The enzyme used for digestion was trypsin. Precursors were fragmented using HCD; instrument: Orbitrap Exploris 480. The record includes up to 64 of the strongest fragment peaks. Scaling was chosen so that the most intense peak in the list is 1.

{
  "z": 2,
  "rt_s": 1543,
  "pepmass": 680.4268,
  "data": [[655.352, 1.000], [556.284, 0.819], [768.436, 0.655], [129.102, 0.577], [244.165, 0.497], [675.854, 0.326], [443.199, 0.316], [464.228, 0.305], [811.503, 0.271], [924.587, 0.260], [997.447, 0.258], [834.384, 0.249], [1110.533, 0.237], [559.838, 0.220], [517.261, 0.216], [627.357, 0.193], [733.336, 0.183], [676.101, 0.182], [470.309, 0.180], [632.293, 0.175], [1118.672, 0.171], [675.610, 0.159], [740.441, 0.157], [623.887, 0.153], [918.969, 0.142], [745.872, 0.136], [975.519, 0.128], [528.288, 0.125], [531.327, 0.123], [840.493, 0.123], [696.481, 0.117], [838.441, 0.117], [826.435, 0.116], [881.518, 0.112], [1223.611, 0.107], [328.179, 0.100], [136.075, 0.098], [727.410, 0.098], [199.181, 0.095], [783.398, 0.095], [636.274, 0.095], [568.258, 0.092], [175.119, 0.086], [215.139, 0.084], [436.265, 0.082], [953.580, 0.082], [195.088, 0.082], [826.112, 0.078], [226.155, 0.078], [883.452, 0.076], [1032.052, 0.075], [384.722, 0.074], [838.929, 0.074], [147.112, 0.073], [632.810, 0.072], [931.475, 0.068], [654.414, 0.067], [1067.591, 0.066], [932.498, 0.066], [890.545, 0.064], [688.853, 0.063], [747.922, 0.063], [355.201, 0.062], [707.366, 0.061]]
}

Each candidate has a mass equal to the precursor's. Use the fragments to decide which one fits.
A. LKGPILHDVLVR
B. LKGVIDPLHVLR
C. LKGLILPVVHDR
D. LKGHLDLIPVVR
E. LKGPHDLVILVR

Result: D, LKGHLDLIPVVR.

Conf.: confident, 99%
Peak annotations:
ion	m/z
y(1)	175.12
y(4)	470.31
y(6)	696.48
y(7)	811.50
y(8)	924.59
y(9)++	531.33
y(10)	1118.67
y(10)++	559.84
y(11)++	623.89
b(4)	436.27
b(8)	890.55